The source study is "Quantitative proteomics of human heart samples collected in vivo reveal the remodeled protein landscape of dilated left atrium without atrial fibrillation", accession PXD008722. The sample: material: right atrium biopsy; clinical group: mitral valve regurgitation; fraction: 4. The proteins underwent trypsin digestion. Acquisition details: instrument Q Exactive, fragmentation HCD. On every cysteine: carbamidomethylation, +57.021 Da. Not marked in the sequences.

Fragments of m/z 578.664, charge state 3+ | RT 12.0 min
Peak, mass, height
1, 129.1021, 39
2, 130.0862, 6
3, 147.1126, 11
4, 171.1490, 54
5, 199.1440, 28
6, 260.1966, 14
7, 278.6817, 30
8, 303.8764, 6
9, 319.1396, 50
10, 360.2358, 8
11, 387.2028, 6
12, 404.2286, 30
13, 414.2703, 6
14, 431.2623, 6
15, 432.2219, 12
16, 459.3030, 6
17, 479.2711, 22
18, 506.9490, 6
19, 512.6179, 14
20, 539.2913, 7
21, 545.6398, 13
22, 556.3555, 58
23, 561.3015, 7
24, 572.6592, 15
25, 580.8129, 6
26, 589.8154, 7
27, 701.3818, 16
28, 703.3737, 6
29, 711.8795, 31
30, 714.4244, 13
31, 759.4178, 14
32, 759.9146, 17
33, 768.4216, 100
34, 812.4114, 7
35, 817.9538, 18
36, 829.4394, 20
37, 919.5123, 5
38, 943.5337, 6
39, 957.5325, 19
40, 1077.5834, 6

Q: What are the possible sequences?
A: {"VVLHRGEAGTGTPVKGR": "confident"}

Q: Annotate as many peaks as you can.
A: 360.24: y3; 459.30: y4; 556.36: y5; 278.68: y5++; 714.42: y7; 943.53: y10; 711.88: y14++; 768.42: y15++; 512.62: y15+++; 817.95: y16++; 545.64: y16+++; 199.14: b2; 919.51: b9; 1077.58: b11; 539.29: b11++; 589.82: b12++; 703.37: y14-NH3++; 759.42: y15-H2O++; 759.91: y15-NH3++; 580.81: b12-H2O++; 171.15: a2; 572.66: parent-H2O+++